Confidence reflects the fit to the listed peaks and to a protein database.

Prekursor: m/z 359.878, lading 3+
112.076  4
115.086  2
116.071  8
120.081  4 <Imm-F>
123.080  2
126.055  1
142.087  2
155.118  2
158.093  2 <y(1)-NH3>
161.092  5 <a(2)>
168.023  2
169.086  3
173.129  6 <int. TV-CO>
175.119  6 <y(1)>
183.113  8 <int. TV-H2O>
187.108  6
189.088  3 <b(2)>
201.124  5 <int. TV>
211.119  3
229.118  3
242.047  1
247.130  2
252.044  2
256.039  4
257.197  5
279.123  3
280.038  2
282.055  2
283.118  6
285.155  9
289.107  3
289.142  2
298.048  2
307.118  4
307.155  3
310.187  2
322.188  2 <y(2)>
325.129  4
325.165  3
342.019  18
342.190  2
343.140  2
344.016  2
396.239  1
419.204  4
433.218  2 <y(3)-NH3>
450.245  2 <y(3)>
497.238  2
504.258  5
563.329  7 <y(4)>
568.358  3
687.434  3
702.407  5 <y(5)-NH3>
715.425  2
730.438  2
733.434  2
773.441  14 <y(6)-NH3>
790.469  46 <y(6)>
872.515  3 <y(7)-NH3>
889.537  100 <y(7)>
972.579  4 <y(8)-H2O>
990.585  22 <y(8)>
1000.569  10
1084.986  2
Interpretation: STVARIQFR
Confidence in the match: very high
Lower-ranked matches: none
Molecular formula: C47H80N16O13
Theoretical neutral mass: 1076.6091 Da
Cleavages seen: 7 of 8
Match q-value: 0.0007

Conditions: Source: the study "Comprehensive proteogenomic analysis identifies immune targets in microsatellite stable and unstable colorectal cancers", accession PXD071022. Taxonomy: Homo sapiens. Recorded for this sample: material: primary tumor tissue (colon); clinical group: colorectal adenocarcinoma; extract: HLA class I peptides (W6/32 immunoprecipitation). Protease digestion: not performed. Acquired on Orbitrap Ascend.